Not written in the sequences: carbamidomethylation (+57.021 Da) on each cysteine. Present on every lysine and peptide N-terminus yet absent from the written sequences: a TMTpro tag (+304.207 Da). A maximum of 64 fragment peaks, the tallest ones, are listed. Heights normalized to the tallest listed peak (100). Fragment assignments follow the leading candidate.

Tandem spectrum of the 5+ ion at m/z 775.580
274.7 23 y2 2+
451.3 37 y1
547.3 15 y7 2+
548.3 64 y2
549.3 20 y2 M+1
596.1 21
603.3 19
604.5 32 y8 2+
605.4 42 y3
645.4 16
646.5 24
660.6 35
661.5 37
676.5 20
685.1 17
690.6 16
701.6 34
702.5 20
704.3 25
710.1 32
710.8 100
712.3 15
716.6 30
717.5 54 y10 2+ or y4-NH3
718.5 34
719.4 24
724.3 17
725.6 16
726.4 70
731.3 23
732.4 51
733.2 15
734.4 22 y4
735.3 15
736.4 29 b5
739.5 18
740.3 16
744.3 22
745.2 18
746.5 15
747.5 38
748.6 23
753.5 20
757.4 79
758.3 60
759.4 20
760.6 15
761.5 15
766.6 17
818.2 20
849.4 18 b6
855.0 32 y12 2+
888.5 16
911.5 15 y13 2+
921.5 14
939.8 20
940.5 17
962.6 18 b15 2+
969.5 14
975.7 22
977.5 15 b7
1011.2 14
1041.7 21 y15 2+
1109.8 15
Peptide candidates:
* ATDGSLQSEDWALNMEICDIINETEEGPK (confidence 99%)
PTMs: only the fixed ones | Formula: C152[13C]14H263N37[15N]4O60S2 | Calculated monoisotopic mass: 3872.8581 Da | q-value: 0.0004 | Taxon: Homo sapiens | Precursor neutral mass: 3872.864 Da

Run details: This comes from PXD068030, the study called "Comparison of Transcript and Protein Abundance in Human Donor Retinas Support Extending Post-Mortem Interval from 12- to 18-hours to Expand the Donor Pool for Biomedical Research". The biological material was derived from Homo sapiens. The sample: material: retina (macular punch inferior to fovea); mixed in multiplex: post-mortem interval 12 h and 18 h, 7 donors; fraction: high pH fraction 21% acetonitrile. Cleaved with trypsin. Instrument: Orbitrap Eclipse, CID. MS2 resolution: low (0.5 m/z tolerance).